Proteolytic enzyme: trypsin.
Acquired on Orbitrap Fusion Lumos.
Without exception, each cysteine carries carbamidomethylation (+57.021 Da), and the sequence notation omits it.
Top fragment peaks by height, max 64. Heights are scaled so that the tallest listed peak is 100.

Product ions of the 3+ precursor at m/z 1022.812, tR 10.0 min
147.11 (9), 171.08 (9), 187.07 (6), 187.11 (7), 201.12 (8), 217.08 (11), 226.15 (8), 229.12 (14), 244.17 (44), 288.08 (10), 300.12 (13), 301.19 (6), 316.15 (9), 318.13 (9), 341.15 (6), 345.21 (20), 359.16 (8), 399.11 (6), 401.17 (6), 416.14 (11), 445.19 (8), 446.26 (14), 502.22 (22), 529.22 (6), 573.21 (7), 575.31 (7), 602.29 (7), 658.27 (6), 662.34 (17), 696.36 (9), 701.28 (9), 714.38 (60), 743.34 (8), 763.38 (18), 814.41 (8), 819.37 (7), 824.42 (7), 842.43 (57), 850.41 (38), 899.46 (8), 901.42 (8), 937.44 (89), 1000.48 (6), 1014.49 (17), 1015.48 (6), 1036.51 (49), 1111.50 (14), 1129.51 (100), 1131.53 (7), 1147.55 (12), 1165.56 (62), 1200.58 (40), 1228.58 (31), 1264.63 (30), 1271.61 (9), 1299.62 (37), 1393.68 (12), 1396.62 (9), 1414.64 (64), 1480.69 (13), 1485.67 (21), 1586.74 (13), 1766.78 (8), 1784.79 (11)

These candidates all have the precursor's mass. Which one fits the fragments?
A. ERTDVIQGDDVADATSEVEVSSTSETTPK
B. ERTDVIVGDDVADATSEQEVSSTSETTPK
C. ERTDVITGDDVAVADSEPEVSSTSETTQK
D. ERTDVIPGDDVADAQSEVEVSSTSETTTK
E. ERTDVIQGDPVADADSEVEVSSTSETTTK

Candidate A: ERTDVIQGDDVADATSEVEVSSTSETTPK. b and y ions matched to peaks: 26 for A, 13 for B, 4 for C, 3 for D and 6 for E.

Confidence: 99%
Peak annotations:
| m/z | ion |
|---|---|
| 147.11 | y1 |
| 187.07 | internal AD |
| 187.11 | internal VS |
| 201.12 | internal EV-CO |
| 217.08 | internal TD |
| 226.15 | y2-H2O |
| 229.12 | internal EV |
| 244.17 | y2 |
| 288.08 | internal GDD |
| 300.12 | internal TSE-H2O |
| 316.15 | internal TDV |
| 318.13 | internal TSE |
| 345.21 | y3 |
| 359.16 | internal ADAT |
| 401.17 | internal DDVA |
| 416.14 | internal QGDD |
| 445.19 | internal SEVE |
| 446.26 | y4 |
| 502.22 | b4 |
| 575.31 | y5 |
| 662.34 | y6 |
| 696.36 | b6-H2O |
| 714.38 | b6 |
| 743.34 | b14 2+ |
| 763.38 | y7 |
| 824.42 | b7-H2O |
| 842.43 | b7 |
| 850.41 | y8 |
| 899.46 | b8 |
| 937.44 | y9 |
| 1014.49 | b9 |
| 1036.51 | y10 |
| 1111.50 | b10-H2O |
| 1129.51 | b10 |
| 1147.55 | y11-H2O |
| 1165.56 | y11 |
| 1200.58 | a11 |
| 1228.58 | b11 |
| 1264.63 | y12 |
| 1271.61 | a12 |
| 1299.62 | b12 |
| 1393.68 | y13 |
| 1396.62 | b13-H2O |
| 1414.64 | b13 |
| 1480.69 | y14 |
| 1485.67 | b14 |
| 1586.74 | b15 |
| 1784.79 | b17-H2O |